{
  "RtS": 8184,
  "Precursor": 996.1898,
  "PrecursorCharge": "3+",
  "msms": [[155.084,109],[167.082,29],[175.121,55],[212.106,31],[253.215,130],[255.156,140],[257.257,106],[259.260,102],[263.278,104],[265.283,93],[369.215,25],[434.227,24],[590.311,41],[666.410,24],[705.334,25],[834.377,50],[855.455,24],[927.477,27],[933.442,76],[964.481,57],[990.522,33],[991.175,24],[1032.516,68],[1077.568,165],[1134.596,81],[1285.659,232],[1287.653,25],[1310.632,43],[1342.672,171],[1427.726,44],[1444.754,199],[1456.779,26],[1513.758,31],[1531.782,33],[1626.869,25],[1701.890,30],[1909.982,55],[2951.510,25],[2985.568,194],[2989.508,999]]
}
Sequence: (tmtpro)-IGQNC(cam)SIGPNVSLGPGVVVEDGVC(cam)VR (high)
Molecular formula: C120[13C]7H213N35[15N]2O41S2; Calculated monoisotopic mass: 2985.5337 Da; Intensity explained: 39%; Backbone bonds with an ion: 13 of 25; Neutral mass: 2985.548 Da
Interpreted peaks: 1285.659 y12, 1444.754 b11, 1342.672 y13, 1077.568 b7, 1134.596 b8, 933.442 y8, 1032.516 y9, 964.481 b6, 175.121 y1, 1909.982 y19, 834.377 y7, 1427.726 b11-NH3, 590.311 y5, 1531.782 b12, 990.522 p-NH3^3, 1513.758 b12-H2O, 1701.890 b14, 705.334 y6, 1626.869 b13-H2O

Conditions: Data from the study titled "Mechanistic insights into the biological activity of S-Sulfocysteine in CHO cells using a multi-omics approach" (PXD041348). The sample originates from Cricetulus griseus. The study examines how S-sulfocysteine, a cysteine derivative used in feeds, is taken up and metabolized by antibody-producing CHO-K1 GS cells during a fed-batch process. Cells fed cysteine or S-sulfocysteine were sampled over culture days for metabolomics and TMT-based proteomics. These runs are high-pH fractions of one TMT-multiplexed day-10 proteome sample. The peptides come from proteins digested with trypsin. Instrument: timsTOF Pro.